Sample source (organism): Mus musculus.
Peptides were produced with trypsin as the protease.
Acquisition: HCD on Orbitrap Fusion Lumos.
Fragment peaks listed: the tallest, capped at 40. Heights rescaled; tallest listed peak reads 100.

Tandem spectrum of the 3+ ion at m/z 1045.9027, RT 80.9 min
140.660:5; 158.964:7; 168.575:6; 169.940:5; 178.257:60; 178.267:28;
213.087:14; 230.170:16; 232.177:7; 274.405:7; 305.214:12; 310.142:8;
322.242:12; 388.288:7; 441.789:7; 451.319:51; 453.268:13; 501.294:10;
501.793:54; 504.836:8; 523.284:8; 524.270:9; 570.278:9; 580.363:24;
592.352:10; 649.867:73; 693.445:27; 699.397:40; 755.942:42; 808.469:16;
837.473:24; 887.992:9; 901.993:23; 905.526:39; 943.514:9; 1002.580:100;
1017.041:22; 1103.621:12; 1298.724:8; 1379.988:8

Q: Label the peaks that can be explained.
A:
mz,ion
451.319,y1
580.363,y2
693.445,y3
808.469,y4
905.526,y5
453.268,y5^2+
1002.580,y6
501.793,y6^2+
1103.621,y7
523.284,b1
592.352,b4^2+
1298.724,b5
649.867,b5^2+
699.397,b6^2+
755.942,b7^2+
837.473,b8^2+
901.993,b9^2+
1017.041,b11^2+
943.514,b10-H2O^2+
213.087,internal PD
310.142,internal PPD
305.214,cleaved tag

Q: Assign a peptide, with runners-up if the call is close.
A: (+304.21)-W(+31.99)LK(+304.21)DDVLYETETPPDLEK(+304.21) (probable, 90%)

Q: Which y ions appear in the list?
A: y1, y2, y3, y4, y5, y6 and y7.

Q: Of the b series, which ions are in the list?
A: b1, b4, b5, b6, b7, b8, b9 and b11.

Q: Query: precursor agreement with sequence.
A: Referenced to the computed m/z of 1045.9021, the error is +0.6 ppm.

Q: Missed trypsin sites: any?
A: 1; cleavage was missed after K3.